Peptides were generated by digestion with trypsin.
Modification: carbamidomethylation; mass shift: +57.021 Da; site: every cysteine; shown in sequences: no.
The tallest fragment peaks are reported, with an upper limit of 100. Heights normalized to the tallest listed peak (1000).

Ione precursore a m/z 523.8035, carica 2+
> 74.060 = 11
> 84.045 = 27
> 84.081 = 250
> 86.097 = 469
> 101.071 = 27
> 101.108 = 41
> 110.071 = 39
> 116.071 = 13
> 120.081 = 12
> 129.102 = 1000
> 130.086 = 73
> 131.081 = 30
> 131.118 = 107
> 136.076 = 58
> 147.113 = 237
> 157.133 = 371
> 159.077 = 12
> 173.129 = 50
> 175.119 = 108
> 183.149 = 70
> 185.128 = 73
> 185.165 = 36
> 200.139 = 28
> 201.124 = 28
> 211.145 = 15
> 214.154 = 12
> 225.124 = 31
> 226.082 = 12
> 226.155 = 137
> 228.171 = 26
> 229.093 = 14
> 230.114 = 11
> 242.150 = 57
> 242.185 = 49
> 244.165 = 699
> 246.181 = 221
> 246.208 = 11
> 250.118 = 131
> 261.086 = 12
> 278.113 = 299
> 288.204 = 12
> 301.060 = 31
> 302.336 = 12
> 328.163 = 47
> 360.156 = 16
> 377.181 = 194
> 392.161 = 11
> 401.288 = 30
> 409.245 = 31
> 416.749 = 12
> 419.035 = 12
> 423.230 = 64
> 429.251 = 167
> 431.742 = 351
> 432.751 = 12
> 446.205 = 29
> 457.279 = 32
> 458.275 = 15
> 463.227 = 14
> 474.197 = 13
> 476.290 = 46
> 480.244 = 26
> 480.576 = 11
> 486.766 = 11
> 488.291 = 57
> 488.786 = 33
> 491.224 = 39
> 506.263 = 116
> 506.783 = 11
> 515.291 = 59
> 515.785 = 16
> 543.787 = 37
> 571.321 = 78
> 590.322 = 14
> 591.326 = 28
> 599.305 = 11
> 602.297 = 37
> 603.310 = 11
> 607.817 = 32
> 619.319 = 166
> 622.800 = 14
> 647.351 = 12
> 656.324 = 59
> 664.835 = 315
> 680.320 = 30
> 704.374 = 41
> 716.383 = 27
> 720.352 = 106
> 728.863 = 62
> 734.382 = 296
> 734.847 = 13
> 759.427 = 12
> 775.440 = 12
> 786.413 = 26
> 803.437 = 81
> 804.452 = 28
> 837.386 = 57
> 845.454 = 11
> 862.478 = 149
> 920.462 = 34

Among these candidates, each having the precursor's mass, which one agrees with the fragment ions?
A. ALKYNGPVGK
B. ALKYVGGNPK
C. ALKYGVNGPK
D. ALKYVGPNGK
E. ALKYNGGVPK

ALKYNGGVPK, choice E.

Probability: 0.99
Ion assignments:
  147.11 y1
  244.17 y2
  457.28 y5
  571.32 y6
  734.38 y7
  862.48 y8
  431.74 y8^2
  488.29 y9^2
  185.13 b2
  476.29 b4
  590.32 b5
  647.35 b6
  704.37 b7
  803.44 b8
  129.10 y1-H2O
  130.09 y1-NH3
  226.16 y2-H2O
  845.45 y8-NH3
  423.23 y8-NH3^2
  458.28 b4-H2O
  786.41 b8-NH3
  157.13 a2
  775.44 a8
  515.29 parent-NH3^2
  229.09 int NGG
  242.19 int LK
  250.12 int YN-CO
  278.11 int YN
  328.16 int NGGV
  463.23 int KYNG
  84.08 Imm-K-NH3
  86.10 Imm-L/I
  101.11 Imm-K
  136.08 Imm-Y